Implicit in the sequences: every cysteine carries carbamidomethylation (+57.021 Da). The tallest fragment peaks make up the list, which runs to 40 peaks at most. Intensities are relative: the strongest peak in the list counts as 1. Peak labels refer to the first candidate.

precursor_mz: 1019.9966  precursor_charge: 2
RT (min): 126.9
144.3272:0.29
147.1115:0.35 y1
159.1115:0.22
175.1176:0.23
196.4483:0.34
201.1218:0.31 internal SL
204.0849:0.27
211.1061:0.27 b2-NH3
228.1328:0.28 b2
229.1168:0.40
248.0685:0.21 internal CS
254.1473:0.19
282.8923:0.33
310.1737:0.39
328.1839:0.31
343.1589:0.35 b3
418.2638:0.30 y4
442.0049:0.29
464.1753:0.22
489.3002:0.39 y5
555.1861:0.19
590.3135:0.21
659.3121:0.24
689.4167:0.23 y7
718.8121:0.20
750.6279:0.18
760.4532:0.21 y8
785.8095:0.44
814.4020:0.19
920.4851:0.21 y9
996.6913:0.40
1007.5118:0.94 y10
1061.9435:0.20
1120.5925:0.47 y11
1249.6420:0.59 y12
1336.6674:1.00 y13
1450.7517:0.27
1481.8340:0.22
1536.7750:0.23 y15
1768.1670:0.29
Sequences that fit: {"LNDCSLSEISCASLASALK": "99%"}
Formula: C83H143N23O32S2
Error: +3.7 ppm
Intensity explained: 49%
Backbone bonds with an ion: 13 of 18
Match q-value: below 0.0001
From protein: Si:zfos-364h11.2 (A0A671VBQ0)
Protein positions: 822-840
Taxon: Sparus aurata
Observed mass: 2037.979 Da
Residues the ladder does not order: L1-N2, S5-L6, S13-L14, S16-L18

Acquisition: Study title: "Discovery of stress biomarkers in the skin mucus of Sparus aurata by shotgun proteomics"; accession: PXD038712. Organism: Sparus aurata. The sample: material: skin mucus; treatment: hypoxia. Peptides were produced with trypsin as the protease. Analysis was carried out on Q Exactive.